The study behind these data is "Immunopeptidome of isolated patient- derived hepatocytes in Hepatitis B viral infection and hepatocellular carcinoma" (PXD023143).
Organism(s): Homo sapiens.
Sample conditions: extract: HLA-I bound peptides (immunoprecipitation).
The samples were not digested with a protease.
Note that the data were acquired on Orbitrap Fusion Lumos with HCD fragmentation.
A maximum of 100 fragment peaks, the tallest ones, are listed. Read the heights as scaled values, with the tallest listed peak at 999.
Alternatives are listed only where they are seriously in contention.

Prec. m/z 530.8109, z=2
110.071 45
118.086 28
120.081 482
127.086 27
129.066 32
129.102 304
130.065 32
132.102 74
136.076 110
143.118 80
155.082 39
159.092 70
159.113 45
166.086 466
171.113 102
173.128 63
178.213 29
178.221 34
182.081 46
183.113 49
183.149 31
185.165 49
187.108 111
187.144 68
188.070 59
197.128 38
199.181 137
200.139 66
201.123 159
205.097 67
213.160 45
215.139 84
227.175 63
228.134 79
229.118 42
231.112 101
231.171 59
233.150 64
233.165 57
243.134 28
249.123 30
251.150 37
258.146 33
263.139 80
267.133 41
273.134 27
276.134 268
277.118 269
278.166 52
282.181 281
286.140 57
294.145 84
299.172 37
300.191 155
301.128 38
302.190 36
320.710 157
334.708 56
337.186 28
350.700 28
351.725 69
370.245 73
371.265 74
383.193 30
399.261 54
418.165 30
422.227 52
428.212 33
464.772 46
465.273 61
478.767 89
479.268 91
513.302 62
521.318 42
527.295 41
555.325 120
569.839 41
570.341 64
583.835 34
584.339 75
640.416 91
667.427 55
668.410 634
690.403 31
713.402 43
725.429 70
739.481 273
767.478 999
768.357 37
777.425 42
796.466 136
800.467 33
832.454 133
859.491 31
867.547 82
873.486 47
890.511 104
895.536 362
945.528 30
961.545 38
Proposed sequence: VAIRDIVQF [99%]
Modified residues: none; Formula: C49H81N13O13; Calculated monoisotopic mass: 1059.6077 Da; Precursor mass error: -0.4 ppm; Share of listed intensity explained: 52%; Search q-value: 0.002; Protein match: Copine-3 (CPNE3, O75131); Taxon: Homo sapiens; Measured neutral mass: 1059.607 Da
Marked peaks: 767.48 (b7); 668.41 (b6); 120.08 (immonium F); 166.09 (y1); 895.54 (b8); 739.48 (a7); 277.12 (y2-NH3); 276.13 (y2-H2O); 201.12 (DI-CO internal); 555.33 (b5); 890.51 (y7); 171.11 (b2); 640.42 (a6); 294.15 (y2); 867.55 (a8); 143.12 (a2); 228.13 (VQ internal); 200.14 (VQ-CO internal); 334.71 (b6 2+); 278.17 (b5 2+); 185.17 (IV-CO internal); 873.49 (y7-NH3); 213.16 (IV internal); 777.43 (y6); 229.12 (DI internal); 961.55 (y8)